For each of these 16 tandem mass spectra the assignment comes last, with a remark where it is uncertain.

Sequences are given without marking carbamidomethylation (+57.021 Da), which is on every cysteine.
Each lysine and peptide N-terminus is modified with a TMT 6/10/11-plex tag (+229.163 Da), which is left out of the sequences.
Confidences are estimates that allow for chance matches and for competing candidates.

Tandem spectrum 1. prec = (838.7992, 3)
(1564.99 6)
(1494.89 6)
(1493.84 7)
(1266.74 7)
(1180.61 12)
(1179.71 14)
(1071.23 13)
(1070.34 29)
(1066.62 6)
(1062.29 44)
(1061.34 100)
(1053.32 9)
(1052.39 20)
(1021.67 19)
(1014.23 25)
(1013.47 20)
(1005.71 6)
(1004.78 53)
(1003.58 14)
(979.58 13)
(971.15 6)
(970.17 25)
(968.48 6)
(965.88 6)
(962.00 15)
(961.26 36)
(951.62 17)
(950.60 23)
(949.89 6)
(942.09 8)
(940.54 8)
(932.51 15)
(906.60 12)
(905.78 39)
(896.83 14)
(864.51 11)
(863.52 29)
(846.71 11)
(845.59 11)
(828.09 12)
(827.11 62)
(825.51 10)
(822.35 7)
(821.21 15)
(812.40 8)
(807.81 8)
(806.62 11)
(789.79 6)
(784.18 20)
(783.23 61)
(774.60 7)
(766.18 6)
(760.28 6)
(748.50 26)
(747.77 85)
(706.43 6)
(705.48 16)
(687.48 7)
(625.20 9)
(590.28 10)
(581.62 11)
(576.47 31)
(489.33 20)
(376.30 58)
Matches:
1) VLNEFFSLSNLASGTESIK 0.99
Peak assignments:
b18-H2O(2+) 1061.34
b11(2+) 747.77
b12(2+) 783.23
y1 376.30
b17-H2O(2+) 1004.78
b15(2+) 905.78
b16-H2O(2+) 961.26
y3 576.47
y6 863.52
b18(2+) 1070.34
b16(2+) 970.17
y7 950.60
b17(2+) 1013.47
y2 489.33
y8 1021.67
y4 705.48
y7-H2O 932.51
b8 1179.71
y8-H2O 1003.58
b6 979.58
b8 13C 1180.61
y6 13C 864.51
y6-H2O 845.59
y5 806.62
y10(2+) or b9-H2O(2+) 625.20
b9 1266.74
b11 1493.84
y4-H2O 687.48
b12 1564.99
b11 13C 1494.89
y4 13C 706.43
b7 1066.62

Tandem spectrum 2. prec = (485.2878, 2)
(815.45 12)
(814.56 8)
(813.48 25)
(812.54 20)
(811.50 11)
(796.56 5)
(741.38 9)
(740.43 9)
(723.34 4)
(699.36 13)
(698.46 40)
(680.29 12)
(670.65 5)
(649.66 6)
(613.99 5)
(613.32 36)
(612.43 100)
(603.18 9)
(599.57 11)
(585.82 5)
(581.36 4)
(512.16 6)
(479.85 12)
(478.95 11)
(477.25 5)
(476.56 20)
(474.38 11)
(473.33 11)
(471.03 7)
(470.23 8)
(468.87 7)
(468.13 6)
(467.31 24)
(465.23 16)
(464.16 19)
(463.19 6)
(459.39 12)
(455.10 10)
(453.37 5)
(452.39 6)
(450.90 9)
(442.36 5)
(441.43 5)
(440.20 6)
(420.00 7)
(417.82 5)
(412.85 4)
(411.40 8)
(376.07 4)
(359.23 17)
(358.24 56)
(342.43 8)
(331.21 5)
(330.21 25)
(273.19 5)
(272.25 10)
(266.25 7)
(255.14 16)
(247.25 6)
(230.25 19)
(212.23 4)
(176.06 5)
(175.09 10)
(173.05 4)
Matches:
1) QPGSVPR 0.98
Peak assignments:
y6 612.43
b1 358.24
b5 698.46
y6 13C 613.32
a1 330.21
precursor-H2O(2+) 476.56
b1 13C 359.23
b5 13C 699.36
y1 175.09
y2 272.25
b4-H2O 581.36

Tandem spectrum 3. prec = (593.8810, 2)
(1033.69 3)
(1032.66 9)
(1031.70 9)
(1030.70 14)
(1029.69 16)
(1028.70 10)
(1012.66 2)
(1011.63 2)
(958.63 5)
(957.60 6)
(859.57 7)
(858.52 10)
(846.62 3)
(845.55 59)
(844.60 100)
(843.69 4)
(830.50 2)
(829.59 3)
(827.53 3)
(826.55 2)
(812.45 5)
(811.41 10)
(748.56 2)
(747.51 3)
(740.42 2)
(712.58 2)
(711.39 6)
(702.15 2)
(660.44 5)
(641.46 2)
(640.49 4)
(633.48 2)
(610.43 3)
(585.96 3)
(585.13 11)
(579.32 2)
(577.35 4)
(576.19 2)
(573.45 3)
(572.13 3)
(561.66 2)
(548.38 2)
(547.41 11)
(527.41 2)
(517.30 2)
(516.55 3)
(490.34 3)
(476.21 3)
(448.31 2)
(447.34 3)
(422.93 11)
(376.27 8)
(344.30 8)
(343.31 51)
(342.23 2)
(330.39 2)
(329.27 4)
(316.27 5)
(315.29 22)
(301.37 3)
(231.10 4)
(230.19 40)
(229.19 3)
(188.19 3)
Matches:
1) LPSLGNK 0.98
Peak assignments:
y6 844.60
y6 13C 845.55
b1 343.31
a1 315.29
precursor-H2O(2+) 585.13
y3 547.41
y6(2+) 422.93
b6 811.41
y1 376.27
b6 13C 812.45
y4 660.44
b4 640.49
y5 747.51
y2 490.34
y6-NH3 827.53
b3 527.41
y3 13C 548.38
b4 13C 641.46
y5 13C 748.56
y6-H2O 826.55

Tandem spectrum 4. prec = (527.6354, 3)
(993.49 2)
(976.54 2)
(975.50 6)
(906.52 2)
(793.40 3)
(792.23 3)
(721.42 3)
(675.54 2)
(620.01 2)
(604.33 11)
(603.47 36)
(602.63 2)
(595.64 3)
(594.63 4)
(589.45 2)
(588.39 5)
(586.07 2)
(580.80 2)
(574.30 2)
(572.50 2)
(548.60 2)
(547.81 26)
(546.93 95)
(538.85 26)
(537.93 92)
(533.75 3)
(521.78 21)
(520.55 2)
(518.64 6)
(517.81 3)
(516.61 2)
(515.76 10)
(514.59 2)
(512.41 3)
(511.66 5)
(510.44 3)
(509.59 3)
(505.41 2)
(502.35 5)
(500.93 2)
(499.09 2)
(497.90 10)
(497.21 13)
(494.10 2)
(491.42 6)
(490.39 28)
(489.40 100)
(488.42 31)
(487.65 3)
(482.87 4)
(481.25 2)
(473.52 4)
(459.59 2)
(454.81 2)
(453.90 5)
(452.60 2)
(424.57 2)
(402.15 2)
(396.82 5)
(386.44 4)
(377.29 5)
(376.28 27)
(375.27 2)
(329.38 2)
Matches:
1) LSCMANSVIK 0.99
Peak assignments:
y2 489.40
b8(2+) 546.93
b8-H2O(2+) 537.93
b9(2+) 603.47
b7-H2O(2+) 488.42
y2 13C 490.39
y1 376.28
precursor-H2O(3+) 521.78
b7(2+) 497.21
y3 588.39
y1 13C 377.29
b4 721.42
y3 13C 589.45
b7 993.49
y9(2+) 620.01
b6 906.52
y4 675.54

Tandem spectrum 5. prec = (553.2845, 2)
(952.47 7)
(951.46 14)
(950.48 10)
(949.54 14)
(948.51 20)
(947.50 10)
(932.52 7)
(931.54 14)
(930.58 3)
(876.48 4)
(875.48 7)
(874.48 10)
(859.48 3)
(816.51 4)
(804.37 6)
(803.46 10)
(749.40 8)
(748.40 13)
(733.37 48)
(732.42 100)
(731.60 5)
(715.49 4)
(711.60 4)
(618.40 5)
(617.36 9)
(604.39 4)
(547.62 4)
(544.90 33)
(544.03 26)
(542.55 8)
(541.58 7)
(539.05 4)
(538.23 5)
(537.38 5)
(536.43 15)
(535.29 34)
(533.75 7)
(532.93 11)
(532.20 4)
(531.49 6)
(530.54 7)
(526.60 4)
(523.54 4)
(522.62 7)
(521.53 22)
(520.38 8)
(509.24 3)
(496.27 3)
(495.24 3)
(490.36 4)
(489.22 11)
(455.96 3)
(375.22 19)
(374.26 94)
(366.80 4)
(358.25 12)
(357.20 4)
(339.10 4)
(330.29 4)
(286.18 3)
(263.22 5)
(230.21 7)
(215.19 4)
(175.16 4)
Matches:
1) QMQDAAGR 0.99
Peak assignments:
b4 732.42
y4 374.26
b4 13C 733.37
y4 13C 375.22
b7 931.54
y7 748.40
b1 358.25
b2 or y5 489.22
b6 874.48
b5 803.46
y6 or b3 617.36
y7 13C 749.40
b7 13C 932.52
b6 13C 875.48
b5 13C 804.37
y4-NH3 357.20
a1 330.29
y1 175.16
y2-NH3 215.19
y3-NH3 286.18

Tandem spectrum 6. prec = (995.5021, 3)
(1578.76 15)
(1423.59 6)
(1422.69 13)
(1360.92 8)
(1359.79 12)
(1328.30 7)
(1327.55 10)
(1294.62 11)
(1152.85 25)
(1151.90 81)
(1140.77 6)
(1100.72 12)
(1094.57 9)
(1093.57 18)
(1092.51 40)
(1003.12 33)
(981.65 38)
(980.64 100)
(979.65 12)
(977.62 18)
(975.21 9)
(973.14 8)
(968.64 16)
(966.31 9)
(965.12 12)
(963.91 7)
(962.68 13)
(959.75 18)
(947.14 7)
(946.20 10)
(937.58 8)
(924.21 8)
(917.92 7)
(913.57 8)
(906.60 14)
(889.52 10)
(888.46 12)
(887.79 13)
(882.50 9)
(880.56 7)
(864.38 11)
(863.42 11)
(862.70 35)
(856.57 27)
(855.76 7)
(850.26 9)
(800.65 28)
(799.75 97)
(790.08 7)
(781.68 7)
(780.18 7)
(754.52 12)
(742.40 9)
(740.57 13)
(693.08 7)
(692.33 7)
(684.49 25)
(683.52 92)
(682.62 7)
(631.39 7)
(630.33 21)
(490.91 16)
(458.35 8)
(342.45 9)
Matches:
1) CSEEEEVSDQGVQGQIPEAPPLK 0.90
Peak assignments:
y7 980.64
y4 683.52
b19(2+) 1151.90
b7 1092.51
y7 13C 981.65
b16(2+) 1003.12
y4 13C 684.49
b7 13C 1093.57
y7(2+) 490.91
b12 1578.76
b11(2+) 740.57
b10 1422.69
y7-H2O 962.68
y5 754.52
b5 864.38
b9 1294.62
b14(2+) 882.50
y4(2+) 342.45
b15-H2O(2+) 937.58
b12(2+) 790.08
b10 13C 1423.59

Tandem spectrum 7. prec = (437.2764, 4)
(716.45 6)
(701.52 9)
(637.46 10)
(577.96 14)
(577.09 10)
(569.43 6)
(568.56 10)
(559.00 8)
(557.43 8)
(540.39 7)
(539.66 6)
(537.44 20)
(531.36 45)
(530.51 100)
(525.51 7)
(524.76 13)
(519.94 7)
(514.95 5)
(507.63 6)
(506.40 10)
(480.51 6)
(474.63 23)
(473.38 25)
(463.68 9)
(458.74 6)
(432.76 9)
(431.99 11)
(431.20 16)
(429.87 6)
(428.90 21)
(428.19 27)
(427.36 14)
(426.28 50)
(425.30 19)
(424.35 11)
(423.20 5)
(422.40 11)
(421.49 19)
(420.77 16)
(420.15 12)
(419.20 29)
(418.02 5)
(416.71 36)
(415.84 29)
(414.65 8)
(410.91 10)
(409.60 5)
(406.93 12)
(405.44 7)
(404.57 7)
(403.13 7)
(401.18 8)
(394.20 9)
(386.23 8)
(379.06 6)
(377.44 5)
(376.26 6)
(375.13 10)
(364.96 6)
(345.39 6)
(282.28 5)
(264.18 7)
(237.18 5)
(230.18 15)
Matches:
1) RSTVNEKPK 0.99
Peak assignments:
y2 or b2 473.38
y5(2+) 537.44
y7(2+) or b7(2+) 637.46
b5(2+) 394.20
b1 386.23
y4(2+) 480.51
b6(2+) 458.74

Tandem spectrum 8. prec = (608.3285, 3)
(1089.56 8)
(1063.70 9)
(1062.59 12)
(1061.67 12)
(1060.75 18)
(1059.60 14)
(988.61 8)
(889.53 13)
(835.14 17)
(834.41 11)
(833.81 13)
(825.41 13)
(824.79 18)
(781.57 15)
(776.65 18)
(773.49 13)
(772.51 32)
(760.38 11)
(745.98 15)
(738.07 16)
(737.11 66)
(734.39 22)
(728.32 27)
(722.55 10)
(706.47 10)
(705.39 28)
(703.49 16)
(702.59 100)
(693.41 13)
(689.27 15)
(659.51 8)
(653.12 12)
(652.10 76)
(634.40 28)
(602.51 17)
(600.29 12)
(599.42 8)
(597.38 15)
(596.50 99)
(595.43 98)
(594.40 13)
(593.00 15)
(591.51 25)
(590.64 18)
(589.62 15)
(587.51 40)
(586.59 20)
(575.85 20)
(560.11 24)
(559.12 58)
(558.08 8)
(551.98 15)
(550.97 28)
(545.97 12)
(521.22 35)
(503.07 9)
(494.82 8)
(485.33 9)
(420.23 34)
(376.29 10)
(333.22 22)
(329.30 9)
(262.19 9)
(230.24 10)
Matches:
1) QTSSTPSSLALTSASR 0.99
Peak assignments:
b12(2+) 702.59
b10(2+) 595.43
b11(2+) 652.10
b13-H2O(2+) 737.11
y5 521.22
y4 420.23
b14-H2O(2+) 772.51
y7 705.39
b9-H2O(2+) 550.97
y6 634.40
b5 734.39
y3 333.22
precursor-H2O(3+) 602.51
b13(2+) 745.98
b14(2+) 781.57
b15(2+) 825.41
b12-H2O(2+) 693.41
y7 13C 706.47
y2 262.19
y11 1089.56

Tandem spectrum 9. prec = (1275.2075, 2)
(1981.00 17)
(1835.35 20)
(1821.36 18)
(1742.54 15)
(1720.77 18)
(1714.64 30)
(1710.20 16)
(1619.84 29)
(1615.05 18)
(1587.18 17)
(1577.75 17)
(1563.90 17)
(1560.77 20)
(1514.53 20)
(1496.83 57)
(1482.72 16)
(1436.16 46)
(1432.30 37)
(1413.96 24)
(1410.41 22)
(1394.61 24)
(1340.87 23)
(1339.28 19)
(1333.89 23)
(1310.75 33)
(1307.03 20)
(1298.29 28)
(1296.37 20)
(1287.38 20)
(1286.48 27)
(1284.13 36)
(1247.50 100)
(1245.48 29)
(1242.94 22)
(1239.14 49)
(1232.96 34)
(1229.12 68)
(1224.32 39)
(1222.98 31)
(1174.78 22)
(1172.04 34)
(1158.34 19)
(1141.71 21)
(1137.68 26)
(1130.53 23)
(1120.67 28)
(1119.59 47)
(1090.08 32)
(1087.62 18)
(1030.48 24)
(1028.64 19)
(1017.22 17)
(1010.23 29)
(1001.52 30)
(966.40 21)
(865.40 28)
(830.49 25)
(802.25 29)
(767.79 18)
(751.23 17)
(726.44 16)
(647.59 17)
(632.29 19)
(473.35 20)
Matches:
1) TALMLACEIGSSNAVEALIK 0.75
2) IHFVRGLASPLGHRM[Oxidation]QLESR 0.05
3) another sequence or form 0.20
The evidence is split between these peptides.
Peak assignments, assuming the first:
b8 1119.59
b9 1232.96
b8 13C 1120.67
b6 830.49
b13-NH3 1560.77
b13 1577.75

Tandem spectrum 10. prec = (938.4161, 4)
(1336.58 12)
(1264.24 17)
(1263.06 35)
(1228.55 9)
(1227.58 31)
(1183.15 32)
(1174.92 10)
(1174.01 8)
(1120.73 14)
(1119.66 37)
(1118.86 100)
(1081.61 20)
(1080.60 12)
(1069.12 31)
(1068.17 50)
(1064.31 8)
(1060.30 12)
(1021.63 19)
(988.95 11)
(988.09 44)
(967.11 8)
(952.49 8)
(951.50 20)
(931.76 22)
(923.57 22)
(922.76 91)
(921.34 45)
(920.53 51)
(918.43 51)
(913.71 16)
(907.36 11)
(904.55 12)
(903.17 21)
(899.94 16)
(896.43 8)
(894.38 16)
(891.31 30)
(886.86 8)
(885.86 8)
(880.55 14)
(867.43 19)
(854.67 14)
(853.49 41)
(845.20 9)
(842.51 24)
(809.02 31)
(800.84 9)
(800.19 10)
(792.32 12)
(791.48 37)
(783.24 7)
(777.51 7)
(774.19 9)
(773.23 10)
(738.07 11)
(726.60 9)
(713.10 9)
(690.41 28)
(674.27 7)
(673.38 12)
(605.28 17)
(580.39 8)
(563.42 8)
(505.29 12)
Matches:
1) FQGQTCEM[Oxidation]CQTCLGVCAEHKECVQCR 0.99
Peak assignments:
y16(2+) 1118.86
y15(2+) 1068.17
y14(2+) 988.09
y11(2+) 853.49
b5 791.48
y18(2+) or b19-H2O(2+) 1263.06
b8 1227.58
y19(3+) 891.31
b4 690.41
y13(2+) 931.76
y12(2+) 903.17
b6 951.50
b5 13C 792.32
y19(2+) 1336.58
b2 505.29
b4-NH3 or y8(2+) 673.38
b7 1080.60
y9(2+) 738.07
b8 13C 1228.55
b6 13C 952.49

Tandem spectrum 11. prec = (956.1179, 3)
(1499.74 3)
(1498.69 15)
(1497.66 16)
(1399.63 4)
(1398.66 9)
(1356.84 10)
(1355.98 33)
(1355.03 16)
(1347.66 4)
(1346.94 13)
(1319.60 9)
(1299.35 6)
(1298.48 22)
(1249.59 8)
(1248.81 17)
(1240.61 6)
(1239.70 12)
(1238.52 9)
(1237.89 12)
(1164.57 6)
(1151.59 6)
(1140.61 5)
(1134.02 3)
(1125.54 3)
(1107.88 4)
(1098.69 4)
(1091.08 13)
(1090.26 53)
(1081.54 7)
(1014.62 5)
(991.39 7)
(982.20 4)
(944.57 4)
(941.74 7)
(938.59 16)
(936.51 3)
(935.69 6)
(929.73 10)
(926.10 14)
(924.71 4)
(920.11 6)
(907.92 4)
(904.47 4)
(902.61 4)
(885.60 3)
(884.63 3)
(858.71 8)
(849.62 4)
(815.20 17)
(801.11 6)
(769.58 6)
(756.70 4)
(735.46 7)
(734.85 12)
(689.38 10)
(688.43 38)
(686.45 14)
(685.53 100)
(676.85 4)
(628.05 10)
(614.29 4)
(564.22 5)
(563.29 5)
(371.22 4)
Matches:
1) YFNKNEDVCSCSTDTSEVPR 0.99
Peak assignments:
b7(2+) 685.53
b14(2+) 1090.26
y6 688.43
b18(2+) 1298.48
b17(2+) 1248.81
b9(2+) 815.20
b11(2+) 938.59
y13 1497.66
y13 13C 1498.69
b19(2+) 1346.94
y19(2+) 1237.89
b8(2+) 734.85
b17-H2O(2+) 1239.70
b6(2+) 628.05
b11-H2O(2+) 929.73
y6 13C 689.38
y11 1238.52
y12 1398.66
b10(2+) 858.71
y9 991.39
y10 1151.59
b15(2+) 1140.61
y3 371.22
y12 13C 1399.63
y8 904.47
b12(2+) 982.20
b5 1125.54

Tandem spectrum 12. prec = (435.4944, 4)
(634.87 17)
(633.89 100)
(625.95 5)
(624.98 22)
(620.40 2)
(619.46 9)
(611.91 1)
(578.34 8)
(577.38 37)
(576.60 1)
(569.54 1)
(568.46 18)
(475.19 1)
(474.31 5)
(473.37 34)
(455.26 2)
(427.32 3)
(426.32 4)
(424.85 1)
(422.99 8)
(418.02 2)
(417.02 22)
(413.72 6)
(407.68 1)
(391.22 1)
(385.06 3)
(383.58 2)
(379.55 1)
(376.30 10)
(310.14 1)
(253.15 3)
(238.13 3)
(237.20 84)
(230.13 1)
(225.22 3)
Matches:
1) GEGPDVHMTLPK 0.90
Peak assignments:
y9(2+) or b10(2+) 633.89
y2(2+) or b3(2+) 237.20
b9(2+) 577.38
y2 473.37
b10-H2O(2+) or y9-H2O(2+) 624.98
y3-H2O or b9-H2O(2+) 568.46
y1 376.30
y2 13C 474.31

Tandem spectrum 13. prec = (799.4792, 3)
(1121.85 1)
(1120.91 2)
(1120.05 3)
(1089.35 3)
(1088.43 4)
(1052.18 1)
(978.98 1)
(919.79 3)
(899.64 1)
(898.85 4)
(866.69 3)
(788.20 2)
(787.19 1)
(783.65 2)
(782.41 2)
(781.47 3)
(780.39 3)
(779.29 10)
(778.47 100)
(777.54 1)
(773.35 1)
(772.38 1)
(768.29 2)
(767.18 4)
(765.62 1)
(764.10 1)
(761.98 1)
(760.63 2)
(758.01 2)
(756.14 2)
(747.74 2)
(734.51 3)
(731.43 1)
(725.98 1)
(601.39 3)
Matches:
1) FKM[Oxidation]PEMSIKPQK 0.50
2) FKMPEM[Oxidation]SIKPQK 0.35
The fragments leave the site open.
Peak assignments, assuming the first:
b9(2+) 898.85
y3 601.39
b2 734.51

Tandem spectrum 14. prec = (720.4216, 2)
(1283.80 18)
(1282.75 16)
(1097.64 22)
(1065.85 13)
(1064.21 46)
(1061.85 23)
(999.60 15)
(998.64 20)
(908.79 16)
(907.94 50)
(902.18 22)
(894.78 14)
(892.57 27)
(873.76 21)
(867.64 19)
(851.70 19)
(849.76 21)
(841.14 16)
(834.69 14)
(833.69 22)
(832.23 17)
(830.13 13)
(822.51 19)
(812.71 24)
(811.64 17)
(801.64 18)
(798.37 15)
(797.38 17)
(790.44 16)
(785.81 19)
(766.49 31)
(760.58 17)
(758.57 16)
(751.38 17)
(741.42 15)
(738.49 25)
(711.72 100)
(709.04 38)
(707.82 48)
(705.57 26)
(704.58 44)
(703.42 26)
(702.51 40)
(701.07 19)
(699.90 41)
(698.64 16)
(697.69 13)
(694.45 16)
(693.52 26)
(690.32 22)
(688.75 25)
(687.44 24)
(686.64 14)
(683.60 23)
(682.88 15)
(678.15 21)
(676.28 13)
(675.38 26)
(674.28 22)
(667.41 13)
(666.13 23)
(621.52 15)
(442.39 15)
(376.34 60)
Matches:
1) LVMEFQSK 0.98
Peak assignments:
precursor-H2O(2+) 711.72
y1 376.34
b4 702.51
y4 738.49
y7 1097.64
y6 998.64
y5 867.64
b2 442.39
y6 13C 999.60

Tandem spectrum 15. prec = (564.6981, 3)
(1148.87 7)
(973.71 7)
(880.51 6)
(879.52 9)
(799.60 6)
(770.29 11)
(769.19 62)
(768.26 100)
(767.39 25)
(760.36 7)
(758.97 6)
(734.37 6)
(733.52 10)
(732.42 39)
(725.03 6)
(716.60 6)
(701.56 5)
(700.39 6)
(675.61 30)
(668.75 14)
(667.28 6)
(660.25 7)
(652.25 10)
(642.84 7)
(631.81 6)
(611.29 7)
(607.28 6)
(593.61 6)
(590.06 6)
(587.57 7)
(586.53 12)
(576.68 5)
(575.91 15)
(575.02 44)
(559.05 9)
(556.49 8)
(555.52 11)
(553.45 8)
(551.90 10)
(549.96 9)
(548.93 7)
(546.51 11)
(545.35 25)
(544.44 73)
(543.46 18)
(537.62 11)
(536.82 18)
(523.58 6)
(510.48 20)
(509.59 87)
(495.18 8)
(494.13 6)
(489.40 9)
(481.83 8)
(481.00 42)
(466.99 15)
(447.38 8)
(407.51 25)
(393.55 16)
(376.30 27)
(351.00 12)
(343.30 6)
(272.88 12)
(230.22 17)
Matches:
1) IKLFGMPAK 0.85
2) LKLFGMPAK 0.15
I/L variants: identical fragment masses.
Peak assignments, assuming the first:
b5(2+) 509.59
y3 544.44
b6(2+) 575.02
b4(2+) 481.00
y5 732.42
y8(2+) or y4 675.61
y1 376.30
b3(2+) 407.51
y3 13C 545.35
b2(2+) 351.00
y3(2+) 272.88
y5 13C 733.52
precursor-H2O(3+) 559.05
y6 879.52
y2 447.38
b6 1148.87
b1 343.30
y6 13C 880.51
b2 700.39

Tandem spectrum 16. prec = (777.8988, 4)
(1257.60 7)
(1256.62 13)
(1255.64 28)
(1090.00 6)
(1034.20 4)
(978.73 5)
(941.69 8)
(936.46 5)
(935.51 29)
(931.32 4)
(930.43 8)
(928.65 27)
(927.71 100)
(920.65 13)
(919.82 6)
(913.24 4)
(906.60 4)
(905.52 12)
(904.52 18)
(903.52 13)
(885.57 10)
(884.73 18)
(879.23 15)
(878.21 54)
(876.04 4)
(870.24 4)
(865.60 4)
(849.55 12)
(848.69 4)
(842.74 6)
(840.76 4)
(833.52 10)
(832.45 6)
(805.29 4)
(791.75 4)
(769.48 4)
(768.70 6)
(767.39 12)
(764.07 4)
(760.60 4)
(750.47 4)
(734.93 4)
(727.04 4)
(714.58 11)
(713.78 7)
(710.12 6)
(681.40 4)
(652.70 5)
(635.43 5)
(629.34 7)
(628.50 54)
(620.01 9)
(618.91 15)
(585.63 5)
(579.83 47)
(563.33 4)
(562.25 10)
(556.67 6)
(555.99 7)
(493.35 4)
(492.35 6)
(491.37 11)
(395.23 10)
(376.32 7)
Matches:
1) ELDKVFNDYTAVPDLYFENAMR 0.99
Peak assignments:
b12(2+) 927.71
b11(2+) 878.21
y10(2+) 628.50
y9(2+) 579.83
y10 1255.64
y10 13C 1256.62
y6 767.39
y4 491.37
y7 930.43
y13(2+) 764.07
y7 13C 931.32

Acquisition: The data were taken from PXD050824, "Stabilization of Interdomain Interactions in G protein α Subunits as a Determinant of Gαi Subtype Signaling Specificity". The sample originates from Homo sapiens. Proximity-labeling proteomics compared the interaction partners of the closely related G protein subunits Gαi1 and Gαi2 to explain why Gαi1 engages targets such as PDZ-RhoGEF more strongly. Labeled proteins were digested on bead, multiplexed with TMT 11-plex and fractionated, so each run mixes all conditions. Protease for the digest: trypsin. These are CID spectra acquired on Orbitrap Fusion. MS2 resolution: low (0.5 m/z tolerance).